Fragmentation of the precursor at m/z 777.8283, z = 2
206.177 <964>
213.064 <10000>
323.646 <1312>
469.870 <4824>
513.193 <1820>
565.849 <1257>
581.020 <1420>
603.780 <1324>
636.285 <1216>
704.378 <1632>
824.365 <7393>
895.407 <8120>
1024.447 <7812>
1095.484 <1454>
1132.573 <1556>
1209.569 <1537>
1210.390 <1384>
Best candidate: EESNAEASTSDASTR
Conf.: 0.90
Calculated mass: 1553.6441 Da; Precursor mass error: -1.3 ppm; Explained intensity: 51%; Bond coverage: 5 of 14; Organism: Chlamydomonas reinhardtii
What each peak is:
513.19 b5-H2O
636.29 y6
824.37 y8
895.41 y9
1024.45 y10
1095.48 y11

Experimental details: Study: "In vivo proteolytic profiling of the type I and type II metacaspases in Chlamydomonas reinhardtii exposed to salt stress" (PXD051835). The sample was sourced from Chlamydomonas reinhardtii. The peptides result from digestion with trypsin. Instrument for these spectra: Q Exactive HF.